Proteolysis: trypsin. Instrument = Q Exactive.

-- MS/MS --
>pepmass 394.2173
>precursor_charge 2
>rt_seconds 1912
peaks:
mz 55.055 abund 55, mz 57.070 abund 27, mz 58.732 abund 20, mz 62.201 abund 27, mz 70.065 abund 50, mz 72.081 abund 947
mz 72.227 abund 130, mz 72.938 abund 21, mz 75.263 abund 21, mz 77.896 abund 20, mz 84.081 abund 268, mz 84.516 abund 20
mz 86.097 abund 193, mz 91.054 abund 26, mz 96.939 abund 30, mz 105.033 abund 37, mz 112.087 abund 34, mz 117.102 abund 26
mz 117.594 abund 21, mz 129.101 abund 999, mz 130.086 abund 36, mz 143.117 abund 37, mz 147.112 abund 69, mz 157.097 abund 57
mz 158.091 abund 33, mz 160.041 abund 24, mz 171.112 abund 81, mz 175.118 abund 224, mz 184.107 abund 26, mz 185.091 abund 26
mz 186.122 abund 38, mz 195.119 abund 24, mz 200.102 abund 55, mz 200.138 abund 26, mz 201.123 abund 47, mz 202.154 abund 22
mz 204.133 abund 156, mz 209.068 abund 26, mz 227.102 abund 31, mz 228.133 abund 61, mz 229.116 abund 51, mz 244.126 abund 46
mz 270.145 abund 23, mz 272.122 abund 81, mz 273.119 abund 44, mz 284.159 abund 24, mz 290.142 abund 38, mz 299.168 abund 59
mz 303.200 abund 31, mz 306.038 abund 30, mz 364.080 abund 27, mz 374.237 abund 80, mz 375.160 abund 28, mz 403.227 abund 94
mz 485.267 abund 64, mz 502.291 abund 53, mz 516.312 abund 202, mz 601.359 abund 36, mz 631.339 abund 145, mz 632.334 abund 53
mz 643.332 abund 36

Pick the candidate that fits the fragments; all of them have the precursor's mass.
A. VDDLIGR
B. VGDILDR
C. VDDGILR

B (VGDILDR).

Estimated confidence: confident
Annotated peaks: 175.118 y1, 290.142 y2, 403.227 y3, 516.312 y4, 631.339 y5, 157.097 b2, 272.122 b3, 158.091 y1-NH3, 273.119 y2-NH3, 129.101 a2, 244.126 a3, 201.123 DI-CO internal, 229.116 DI internal, 72.081 imm. V, 86.097 imm. L/I, 112.087 imm. R-NH3